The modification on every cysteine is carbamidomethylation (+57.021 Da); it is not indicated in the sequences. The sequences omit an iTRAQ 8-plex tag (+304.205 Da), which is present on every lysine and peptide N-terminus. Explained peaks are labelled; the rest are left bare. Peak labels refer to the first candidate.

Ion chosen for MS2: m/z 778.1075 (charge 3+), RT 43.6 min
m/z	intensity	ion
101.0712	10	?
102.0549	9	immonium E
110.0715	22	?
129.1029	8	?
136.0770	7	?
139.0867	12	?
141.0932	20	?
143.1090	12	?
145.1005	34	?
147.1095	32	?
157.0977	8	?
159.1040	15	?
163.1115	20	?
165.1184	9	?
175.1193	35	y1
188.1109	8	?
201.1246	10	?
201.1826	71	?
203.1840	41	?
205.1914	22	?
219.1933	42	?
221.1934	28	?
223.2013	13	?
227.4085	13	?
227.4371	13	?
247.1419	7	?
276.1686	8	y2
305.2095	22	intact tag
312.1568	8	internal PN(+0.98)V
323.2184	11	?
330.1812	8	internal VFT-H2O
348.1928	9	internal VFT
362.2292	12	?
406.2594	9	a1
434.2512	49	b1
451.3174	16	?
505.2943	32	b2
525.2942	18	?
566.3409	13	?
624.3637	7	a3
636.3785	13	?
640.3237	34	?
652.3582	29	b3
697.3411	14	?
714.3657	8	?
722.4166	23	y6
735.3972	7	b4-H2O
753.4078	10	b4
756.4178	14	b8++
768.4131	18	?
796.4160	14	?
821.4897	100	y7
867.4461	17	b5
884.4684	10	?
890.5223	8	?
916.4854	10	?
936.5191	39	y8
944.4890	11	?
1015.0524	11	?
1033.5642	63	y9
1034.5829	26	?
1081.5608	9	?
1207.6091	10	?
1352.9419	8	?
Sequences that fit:
  EAFTNKPN(+0.98)VFTVVTR | almost certain, 99%
Chemical formula: C92[13C]14H170N26[15N]2O30
Theoretical neutral mass: 2331.3048 Da
Mass error: -1.8 ppm
Explained intensity: 40%
Backbone bonds with an ion: 11 of 14
Taxon: Capra hircus
Measured neutral mass: 2331.301 Da
Order not fixed by the main ion series: F10-V13

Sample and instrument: Source organism: Capra hircus. Conditions of this sample: strain: Anhui white goat; material: ovary; itraq mix: prepubertal and pubertal ovaries. Proteins were cut into peptides with trypsin. Measurements were performed with Q Exactive HF as the instrument.